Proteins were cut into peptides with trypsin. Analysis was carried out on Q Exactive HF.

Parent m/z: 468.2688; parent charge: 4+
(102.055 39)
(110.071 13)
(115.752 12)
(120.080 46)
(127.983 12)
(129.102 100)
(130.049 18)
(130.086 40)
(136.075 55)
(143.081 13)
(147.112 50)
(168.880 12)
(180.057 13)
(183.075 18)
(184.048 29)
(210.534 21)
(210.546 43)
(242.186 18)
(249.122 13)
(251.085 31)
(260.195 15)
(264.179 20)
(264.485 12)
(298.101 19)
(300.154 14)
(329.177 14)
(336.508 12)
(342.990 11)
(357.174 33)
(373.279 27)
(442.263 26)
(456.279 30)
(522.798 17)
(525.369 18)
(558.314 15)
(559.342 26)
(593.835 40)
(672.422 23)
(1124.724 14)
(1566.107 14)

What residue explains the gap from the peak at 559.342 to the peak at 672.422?
The spacing comes out at 113.080. That corresponds to leucine or isoleucine (L/I), residue mass 113.084.

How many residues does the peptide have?
Residue count: 17.

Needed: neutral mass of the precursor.
Using (m/z − 1.00728) × 4, the mass is 1869.046 Da.

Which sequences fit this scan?
LKAELEAADEKIADLLK
Posterior probability: 0.99
Other candidates: none found

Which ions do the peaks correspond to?
mz,ion
147.112,y1 +K
260.195,y2 +L
373.279,y3 +L
559.342,y5 +AD
672.422,y6 +I
522.798,y9 2+ +DEK
558.314,y10 2+ +A
593.835,y11 2+ +A
242.186,b2 +LK
442.263,b4 +AE
129.102,y1-H2O
130.086,y1-NH3
456.279,y8-H2O 2+
300.154,internal IAD
329.177,internal KAE
102.055,imm E

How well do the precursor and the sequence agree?
Calculation gives m/z 468.2687, hence an error of +0.1 ppm.